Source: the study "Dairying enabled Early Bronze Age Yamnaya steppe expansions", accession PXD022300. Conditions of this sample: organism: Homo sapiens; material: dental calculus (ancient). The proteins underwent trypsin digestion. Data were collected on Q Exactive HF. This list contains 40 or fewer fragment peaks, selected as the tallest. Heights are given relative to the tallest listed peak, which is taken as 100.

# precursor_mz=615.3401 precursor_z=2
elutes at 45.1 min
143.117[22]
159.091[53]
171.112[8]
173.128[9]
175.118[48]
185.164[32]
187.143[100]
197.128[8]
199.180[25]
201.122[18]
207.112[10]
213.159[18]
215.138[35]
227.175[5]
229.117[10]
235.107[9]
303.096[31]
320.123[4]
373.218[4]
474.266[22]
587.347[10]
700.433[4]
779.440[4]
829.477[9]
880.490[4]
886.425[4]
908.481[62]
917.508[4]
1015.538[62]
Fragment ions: 175.118 -> y1, 373.218 -> y3, 474.266 -> y4, 587.347 -> y5, 700.433 -> y6, 829.477 -> y7, 1015.538 -> y9, 215.138 -> b2, 197.128 -> b2-18, 187.143 -> a2, 143.117 -> internal LG-28, 171.112 -> internal LG, 199.180 -> internal LL-28, 227.175 -> internal LL
Rank 1: TLGEELLTPTR (99%)
Mods: none
Chemical formula: C53H92N14O19
Measured neutral mass: 1228.666 Da
Order not fixed by the main ion series: T1-L2, G3-E4, P9-T10